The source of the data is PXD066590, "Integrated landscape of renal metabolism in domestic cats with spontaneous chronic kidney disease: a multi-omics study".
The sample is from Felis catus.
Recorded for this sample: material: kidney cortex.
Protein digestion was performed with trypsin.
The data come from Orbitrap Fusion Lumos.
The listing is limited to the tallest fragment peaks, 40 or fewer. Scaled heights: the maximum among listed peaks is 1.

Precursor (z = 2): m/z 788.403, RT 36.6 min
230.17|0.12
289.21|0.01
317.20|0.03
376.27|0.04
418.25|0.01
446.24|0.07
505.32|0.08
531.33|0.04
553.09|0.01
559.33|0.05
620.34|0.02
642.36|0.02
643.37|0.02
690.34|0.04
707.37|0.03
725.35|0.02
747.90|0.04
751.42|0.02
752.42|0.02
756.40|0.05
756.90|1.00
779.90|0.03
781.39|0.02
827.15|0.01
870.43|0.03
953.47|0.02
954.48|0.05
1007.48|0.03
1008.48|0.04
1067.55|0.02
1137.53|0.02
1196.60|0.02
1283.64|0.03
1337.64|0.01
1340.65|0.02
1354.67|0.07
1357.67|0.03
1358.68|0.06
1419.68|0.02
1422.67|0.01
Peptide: [+229.1629]-SEIM[+15.9949]YSDEK[+229.1629]
Posterior probability: 99%
PTMs: a TMT 6/10/11-plex tag on the N-terminus, oxidation on M4 and a TMT 6/10/11-plex tag on K9; Chemical formula: C62[13C]8H112N12[15N]2O24S; Explained intensity: 30%; Bond coverage: 8 of 8; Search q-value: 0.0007; Residues whose order the peaks leave open: none
Peaks accounted for: 230.17 intact tag, 505.32 y2, 446.24 b2, 559.33 b3, 756.40 precursor-CH4SO++, 690.34 y4-NH3, 531.33 a3, 376.27 y1, 317.20 b1, 870.43 y5, 707.37 y4, 1007.48 b7-CH4SO, 953.47 y6-CH4SO, 620.34 y3, 642.36 b4-CH4SO, 289.21 a1, 418.25 a2